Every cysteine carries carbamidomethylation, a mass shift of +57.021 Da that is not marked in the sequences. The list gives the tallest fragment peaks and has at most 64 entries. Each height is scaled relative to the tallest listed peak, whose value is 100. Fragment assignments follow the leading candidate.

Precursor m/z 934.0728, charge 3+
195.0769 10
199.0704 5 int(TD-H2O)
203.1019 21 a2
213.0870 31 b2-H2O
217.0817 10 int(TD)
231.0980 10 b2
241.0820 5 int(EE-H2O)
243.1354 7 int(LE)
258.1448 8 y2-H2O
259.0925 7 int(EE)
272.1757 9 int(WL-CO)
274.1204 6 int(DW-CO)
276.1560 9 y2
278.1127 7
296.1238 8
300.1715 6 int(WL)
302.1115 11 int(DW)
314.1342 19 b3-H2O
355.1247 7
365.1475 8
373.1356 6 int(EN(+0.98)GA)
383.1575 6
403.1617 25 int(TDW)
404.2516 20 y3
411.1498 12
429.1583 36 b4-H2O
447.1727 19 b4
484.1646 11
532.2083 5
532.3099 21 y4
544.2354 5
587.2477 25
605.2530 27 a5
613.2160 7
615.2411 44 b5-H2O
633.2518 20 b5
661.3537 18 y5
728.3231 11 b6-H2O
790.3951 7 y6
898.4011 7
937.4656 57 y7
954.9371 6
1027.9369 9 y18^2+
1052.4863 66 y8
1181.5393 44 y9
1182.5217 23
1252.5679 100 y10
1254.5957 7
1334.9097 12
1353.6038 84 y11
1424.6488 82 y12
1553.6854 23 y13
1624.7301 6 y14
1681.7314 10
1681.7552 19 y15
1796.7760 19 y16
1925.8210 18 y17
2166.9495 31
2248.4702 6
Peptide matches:
* ETTDWLEEN(+0.98)GAEATAEDFEEQKEK [very likely]
* ETTDWLEENGAEATAEDFEEQKEK picked at isotope +1 [long shot]
Deamidation and a 13C precursor both add about 1 Da.
Modifications: deamidation on N9; Chemical formula: C118H174N28O51; Monoisotopic mass: 2799.1883 Da; Error: +3.0 ppm; Share of listed intensity explained: 82%; Measured neutral mass: 2799.197 Da

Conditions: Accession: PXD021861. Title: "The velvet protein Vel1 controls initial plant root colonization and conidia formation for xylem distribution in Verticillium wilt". The sample under study is from Verticillium dahliae JR2. Experimental condition: strain: JR2; material: mycelium; medium: potato dextrose medium; time: 72 h growth; extract: GFP-Trap affinity pull-down. Proteolysis was carried out with trypsin. For these measurements the instrument was Q Exactive HF. Note that fragments of known charge are reported as if singly charged.